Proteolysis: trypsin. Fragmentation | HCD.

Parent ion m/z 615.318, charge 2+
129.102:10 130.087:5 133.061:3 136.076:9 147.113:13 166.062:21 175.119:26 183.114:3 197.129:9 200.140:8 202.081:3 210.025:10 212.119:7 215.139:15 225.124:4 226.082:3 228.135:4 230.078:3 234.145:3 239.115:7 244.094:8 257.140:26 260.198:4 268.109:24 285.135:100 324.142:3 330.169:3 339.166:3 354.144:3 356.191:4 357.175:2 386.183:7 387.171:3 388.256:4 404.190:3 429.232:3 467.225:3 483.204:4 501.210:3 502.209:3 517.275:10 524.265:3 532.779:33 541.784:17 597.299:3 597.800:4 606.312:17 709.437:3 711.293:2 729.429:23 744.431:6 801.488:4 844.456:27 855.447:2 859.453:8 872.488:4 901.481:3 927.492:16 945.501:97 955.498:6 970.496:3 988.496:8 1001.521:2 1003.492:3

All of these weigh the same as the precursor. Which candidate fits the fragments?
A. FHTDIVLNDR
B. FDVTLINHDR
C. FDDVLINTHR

Answer: A
For the b and y ions, the match counts are 10 for A, 2 for B and 2 for C.

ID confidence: 0.99
Interpreted peaks:
- 175.119: y1+
- 200.140: int. LN-CO
- 202.081: int. ND-CO
- 228.135: int. LN
- 230.078: int. ND
- 239.115: int. HT
- 257.140: a2+
- 285.135: b2+
- 330.169: int. TDI
- 354.144: int. HTD
- 386.183: b3+
- 404.190: y3+
- 429.232: int. TDIV
- 467.225: int. HTDI
- 483.204: b4-H2O+
- 501.210: b4+
- 517.275: y4+
- 532.779: y9-H2O++
- 541.784: y9++
- 606.312: p-H2O++
- 729.429: y6+
- 844.456: y7+
- 927.492: y8-H2O+
- 945.501: y8+